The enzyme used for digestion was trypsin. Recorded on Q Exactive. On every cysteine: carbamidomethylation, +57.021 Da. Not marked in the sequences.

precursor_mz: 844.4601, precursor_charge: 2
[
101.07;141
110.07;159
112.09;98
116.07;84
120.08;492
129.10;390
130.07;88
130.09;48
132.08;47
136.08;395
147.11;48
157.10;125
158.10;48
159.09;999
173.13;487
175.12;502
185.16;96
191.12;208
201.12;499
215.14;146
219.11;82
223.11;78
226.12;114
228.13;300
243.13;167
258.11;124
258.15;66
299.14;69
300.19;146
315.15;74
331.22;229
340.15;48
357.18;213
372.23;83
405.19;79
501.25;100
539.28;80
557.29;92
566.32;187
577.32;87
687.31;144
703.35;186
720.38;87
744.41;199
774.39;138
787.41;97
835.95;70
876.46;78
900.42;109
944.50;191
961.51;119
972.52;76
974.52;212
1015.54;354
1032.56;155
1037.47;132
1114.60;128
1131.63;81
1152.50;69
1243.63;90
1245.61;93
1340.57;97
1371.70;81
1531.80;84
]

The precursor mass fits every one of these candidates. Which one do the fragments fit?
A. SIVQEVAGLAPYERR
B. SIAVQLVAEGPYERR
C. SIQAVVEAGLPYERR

The answer is A, SIVQEVAGLAPYERR. b and y ions matched: 11 for A, 5 for B and 6 for C.

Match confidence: 99%
Annotated peaks: 175.12 is y1 +R, 331.22 is y2 +R, 720.38 is y5 +PYE, 961.51 is y8 +GLA, 1032.56 is y9 +A, 1131.63 is y10 +V, 566.32 is y10(2+), 744.41 is y13(2+) +VQE, 201.12 is b2 +SI, 300.19 is b3 +V, 557.29 is b5 +QE, 158.10 is y1-NH3, 703.35 is y5-NH3, 774.39 is y6-NH3, 944.50 is y8-NH3, 1015.54 is y9-NH3, 1114.60 is y10-NH3, 1243.63 is y11-NH3, 1371.70 is y12-NH3, 539.28 is b5-H2O, 173.13 is a2, 835.95 is prec-NH3(2+), 228.13 is int. VQ, 258.11 is int. QE, 357.18 is int. VQE, 101.07 is immonium Q, 112.09 is immonium R-NH3, 136.08 is immonium Y